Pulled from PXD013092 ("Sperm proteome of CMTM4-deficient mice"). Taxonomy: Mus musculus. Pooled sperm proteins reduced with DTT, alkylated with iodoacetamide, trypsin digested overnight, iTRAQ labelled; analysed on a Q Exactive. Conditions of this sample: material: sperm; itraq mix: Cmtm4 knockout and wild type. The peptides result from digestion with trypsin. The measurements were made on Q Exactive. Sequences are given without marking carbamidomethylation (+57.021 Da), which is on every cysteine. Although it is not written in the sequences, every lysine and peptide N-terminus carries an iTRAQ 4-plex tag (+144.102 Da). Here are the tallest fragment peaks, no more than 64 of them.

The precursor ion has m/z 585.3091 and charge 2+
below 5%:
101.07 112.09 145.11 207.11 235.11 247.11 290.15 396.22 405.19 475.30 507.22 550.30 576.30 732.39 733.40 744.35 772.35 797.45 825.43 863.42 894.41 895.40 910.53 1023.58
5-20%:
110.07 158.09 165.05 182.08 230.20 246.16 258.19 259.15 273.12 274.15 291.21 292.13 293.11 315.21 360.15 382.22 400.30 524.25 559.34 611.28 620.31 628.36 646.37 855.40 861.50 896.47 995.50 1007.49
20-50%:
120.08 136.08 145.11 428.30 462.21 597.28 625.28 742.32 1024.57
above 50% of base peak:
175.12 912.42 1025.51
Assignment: LGLMSFSDR (0.99)
Mods: only the fixed ones | Calculated mass: 1168.6032 Da | Explained intensity: 51% | Cleavages seen: 7 of 8 | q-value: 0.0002 | Source protein: Collagen alpha-5(VI) chain (Col6a5, A6H584) | Location: 306-314 | Organism: Mus musculus | Residues the ladder does not order: F6-S7
Annotated peaks:
112.09 → Imm-R-17
120.08 → Imm-F
145.11 → tag ion
158.09 → y_1-17
175.12 → y_1
207.11 → internal-SF-28
230.20 → a_1
235.11 → internal-SF
258.19 → b_1
273.12 → y_2-17
290.15 → y_2
315.21 → b_2
360.15 → y_3-17
400.30 → a_3
428.30 → b_3
507.22 → y_4-17
524.25 → y_4
559.34 → b_4
576.30 → precursor-18^2
611.28 → y_5
628.36 → b_5-18
646.37 → b_5
742.32 → y_6
855.40 → y_7
894.41 → y_8-18
895.40 → y_8-17
912.42 → y_8
995.50 → b_8